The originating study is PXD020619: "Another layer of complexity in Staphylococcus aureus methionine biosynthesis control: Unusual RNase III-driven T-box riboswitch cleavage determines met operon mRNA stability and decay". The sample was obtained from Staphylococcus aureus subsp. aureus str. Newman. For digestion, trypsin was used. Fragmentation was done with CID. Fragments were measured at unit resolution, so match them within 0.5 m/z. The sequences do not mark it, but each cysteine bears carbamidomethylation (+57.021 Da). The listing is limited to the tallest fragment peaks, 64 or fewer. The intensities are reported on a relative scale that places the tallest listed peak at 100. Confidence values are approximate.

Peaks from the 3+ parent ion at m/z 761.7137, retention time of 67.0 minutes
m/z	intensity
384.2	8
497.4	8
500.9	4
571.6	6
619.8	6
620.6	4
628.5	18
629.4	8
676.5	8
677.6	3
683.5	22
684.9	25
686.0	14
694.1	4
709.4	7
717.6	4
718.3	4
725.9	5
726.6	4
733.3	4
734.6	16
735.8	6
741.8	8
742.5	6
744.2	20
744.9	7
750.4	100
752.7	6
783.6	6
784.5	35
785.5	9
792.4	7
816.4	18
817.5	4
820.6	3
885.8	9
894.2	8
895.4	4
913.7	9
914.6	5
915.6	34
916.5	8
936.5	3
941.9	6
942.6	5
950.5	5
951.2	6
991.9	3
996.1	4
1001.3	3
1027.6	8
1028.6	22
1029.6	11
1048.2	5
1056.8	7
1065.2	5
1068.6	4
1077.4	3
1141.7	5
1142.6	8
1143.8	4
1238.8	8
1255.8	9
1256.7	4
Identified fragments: y4 at 497.4; y6 +GE at 683.5; y7 +T at 784.5; y8 +E at 913.7; y9 +N at 1027.6; y10 +N at 1141.7; y11 +N at 1255.8; y11++ at 628.5; y12++ +I at 684.9; y13++ +V at 734.6; y17++ at 996.1; b6 at 816.4; b7 +V at 915.6; b8 +I at 1028.6; b9 +N at 1142.6; b12++ +NNE at 750.4; b15++ +TGE at 894.2; b16++ +I at 950.5; b18++ +TQ at 1065.2; b12-H2O++ or b12-NH3++ at 741.8; y7 iso1 at 785.5; b6 iso1 at 817.5; y8 iso1 at 914.6; b7 iso1 at 916.5; b8 iso1 at 1029.6; b9 iso1 at 1143.8
Best match: YEDR(+10.01)EIVINNNETGEITQK(+8.01) (high)
Modified residues: a heavy SILAC label on R4 and a heavy SILAC label on K19
Chemical formula: C83[13C]12H153N21[15N]6O37
Theoretical neutral mass: 2282.1145 Da
Bonds covered: 12 of 18
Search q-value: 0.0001
Protein: Probable branched-chain-amino-acid aminotransferase (ilvE, P63512)
Location: 314-332
Observed mass: 2282.119 Da